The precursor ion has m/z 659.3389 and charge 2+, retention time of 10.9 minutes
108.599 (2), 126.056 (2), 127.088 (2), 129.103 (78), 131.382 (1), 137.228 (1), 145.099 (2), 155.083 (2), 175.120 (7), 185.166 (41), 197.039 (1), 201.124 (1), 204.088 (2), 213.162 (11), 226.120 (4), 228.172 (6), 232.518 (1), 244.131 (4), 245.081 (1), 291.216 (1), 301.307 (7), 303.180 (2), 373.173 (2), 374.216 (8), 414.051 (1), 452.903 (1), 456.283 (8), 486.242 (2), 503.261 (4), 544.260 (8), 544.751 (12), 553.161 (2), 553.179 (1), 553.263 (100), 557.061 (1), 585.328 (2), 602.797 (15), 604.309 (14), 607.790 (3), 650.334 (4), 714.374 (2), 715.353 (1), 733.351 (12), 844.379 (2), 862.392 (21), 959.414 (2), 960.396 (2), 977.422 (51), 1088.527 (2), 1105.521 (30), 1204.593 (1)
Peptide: LVKDEETEAQR [confident]
Modified residues: none
Molecular formula: C54H92N16O22
Monoisotopic mass: 1316.6572 Da
Share of listed intensity explained: 75%
Bond coverage: 10 of 10
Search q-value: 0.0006
Order not shown by the fragments: none
Ion assignments:
y9++: 553.263
y8+: 977.422
a2+: 185.166
y9+: 1105.521
y7+: 862.392
y10++: 602.797
y5+: 604.309
y9-NH3++: 544.751
y6+: 733.351
b2+: 213.162
y3+: 374.216
b4+: 456.283
y9-H2O++: 544.260
y1+: 175.120
int. VK: 228.172
y4+: 503.261
parent-H2O++: 650.334
int. KD: 244.131
b5+: 585.328
y8-NH3+: 960.396
y7-H2O+: 844.379
b6+: 714.374
y2+: 303.180
int. KDE: 373.173
y8-H2O+: 959.414
y10+: 1204.593

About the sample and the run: Sample: Homo sapiens. enzyme=trypsin. Data were collected with HCD fragmentation on Q Exactive HF-X.